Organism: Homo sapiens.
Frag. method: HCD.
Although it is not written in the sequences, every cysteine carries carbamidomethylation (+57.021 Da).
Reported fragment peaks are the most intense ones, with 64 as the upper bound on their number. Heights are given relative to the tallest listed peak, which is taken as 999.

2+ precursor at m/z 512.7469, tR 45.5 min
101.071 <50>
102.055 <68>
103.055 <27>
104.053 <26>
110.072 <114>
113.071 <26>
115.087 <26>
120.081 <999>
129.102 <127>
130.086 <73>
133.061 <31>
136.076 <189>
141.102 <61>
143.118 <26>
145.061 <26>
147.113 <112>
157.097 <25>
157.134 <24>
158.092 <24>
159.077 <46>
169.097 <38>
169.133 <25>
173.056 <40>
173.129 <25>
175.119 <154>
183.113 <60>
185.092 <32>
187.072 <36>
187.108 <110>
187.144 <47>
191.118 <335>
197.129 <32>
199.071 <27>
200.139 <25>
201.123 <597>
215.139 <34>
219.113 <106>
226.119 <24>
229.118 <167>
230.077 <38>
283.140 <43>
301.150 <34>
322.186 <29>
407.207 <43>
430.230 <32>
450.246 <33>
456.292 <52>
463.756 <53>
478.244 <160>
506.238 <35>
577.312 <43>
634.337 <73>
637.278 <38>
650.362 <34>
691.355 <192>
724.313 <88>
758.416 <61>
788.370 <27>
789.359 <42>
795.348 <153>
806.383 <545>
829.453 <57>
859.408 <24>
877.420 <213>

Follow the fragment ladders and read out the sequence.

The 2+ precursor ion, m/z 512.7469, has neutral mass 1023.479 Da.

y ladder, starting at 19.018 for water plus a proton, read from the C-terminus:
y1 175.119: +156.101 = R
y3 407.207: +232.088 = a gap that may be M + T (this step gives no order)
y4 478.244: +71.037 = A
y5 577.312: +99.068 = V
y6 634.337: +57.025 = G
y7 691.355: +57.018 = G
y8 806.383: +115.028 = perhaps D
y9 877.420: +71.037 = A
The last y ion falls 147.07 short of MH+, which corresponds to F

Partial sequence: FA[115.028 Da]GGVA[232.088 Da]R.

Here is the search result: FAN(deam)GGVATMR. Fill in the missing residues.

115.028 = N(deam) (calculated 115.027)
232.088 = TM (calculated 232.088)
Peptide mass: 1023.481 Da (calculated).

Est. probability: 0.99
Peak assignments:
imm M 104.053
imm F 120.081
internal GV-CO 129.102
internal N(deam)G-CO 145.061
internal GV 157.097
y1-NH3 158.092
internal AN(deam)-CO 159.077
internal N(deam)G 173.056
y1 175.119
internal AN(deam) 187.072
a2 191.118
b2 219.113
internal N(deam)GG 230.077
y3 407.207
y4 478.244
y5 577.312
y6 634.337
y7 691.355
y8-H2O 788.370
y8-NH3 789.359
y8 806.383
y9-H2O 859.408
y9 877.420